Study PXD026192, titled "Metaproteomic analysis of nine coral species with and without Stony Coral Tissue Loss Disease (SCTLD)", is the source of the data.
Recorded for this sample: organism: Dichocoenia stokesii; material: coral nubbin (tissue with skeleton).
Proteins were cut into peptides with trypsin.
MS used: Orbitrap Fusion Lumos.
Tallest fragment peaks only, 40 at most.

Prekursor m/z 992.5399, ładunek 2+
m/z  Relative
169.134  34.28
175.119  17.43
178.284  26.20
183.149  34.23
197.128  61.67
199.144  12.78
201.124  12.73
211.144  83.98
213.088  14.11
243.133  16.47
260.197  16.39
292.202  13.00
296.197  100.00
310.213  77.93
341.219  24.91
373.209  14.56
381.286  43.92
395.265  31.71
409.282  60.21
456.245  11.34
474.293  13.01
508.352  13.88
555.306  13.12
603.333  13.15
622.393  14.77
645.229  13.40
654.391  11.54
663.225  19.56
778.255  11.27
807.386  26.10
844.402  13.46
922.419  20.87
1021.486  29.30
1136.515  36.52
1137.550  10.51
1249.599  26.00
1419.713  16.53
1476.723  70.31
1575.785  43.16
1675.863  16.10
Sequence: LPVVVGGLLDVDCSEDIIK
Posterior probability: 0.99
Modifications: none
Formula: C88H150N20O29S
Calculated monoisotopic mass: 1983.0598 Da
Error: +2.7 ppm
Cleavages seen: 12 of 18
Measured neutral mass: 1983.065 Da
Explained peaks: int PV-CO 169.13; a2 183.15; int PV 197.13; int VV 199.14; b2 211.14; y2 260.20; b3-H2O 292.20; int PVV 296.20; b3 310.21; int GGLL 341.22; a4 381.29; int PVVV 395.27; b4 409.28; b5 508.35; b7 622.39; y7 807.39; y8 922.42; y9 1021.49; y10 1136.52; y11 1249.60; y13 1419.71; y14 1476.72; y15 1575.79